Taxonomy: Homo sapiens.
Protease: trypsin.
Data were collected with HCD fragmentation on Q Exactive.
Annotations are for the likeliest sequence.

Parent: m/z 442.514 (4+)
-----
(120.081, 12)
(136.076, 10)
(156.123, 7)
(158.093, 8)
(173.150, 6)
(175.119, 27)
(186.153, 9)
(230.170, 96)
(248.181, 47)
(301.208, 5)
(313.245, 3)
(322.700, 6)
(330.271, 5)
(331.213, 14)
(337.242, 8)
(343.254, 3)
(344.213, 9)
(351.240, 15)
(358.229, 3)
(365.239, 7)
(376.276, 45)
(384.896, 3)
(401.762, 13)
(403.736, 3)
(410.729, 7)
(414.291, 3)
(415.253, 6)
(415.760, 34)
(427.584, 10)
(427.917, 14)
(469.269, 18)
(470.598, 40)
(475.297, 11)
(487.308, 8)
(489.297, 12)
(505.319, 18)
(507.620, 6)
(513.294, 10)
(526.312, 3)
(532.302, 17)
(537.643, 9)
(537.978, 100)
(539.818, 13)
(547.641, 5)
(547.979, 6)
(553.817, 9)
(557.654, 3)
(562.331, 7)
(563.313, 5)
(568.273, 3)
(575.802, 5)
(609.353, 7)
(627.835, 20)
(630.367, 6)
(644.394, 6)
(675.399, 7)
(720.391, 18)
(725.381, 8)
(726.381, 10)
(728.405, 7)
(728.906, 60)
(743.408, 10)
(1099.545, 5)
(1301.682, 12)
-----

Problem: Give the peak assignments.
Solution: {"y1": 376.276, "y2": 505.319, "y3^2": 331.213, "y5^2": 469.269, "b1": 344.213, "b2^2": 351.240, "b3^2": 415.760, "b4^2": 489.297, "b5^2": 553.817, "y2-H2O": 487.308, "y3-NH3": 644.394, "y3-NH3^2": 322.700, "imm F": 120.081, "tag ion": 230.170}

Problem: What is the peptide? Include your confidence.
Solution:
* (+229.16)-NK(+229.16)EFEREK(+229.16) (confidence 0.99)

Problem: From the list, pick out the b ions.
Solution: b1, b2, b3, b4 and b5.

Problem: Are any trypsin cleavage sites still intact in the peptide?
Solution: 2 left uncut: after K2 and R6.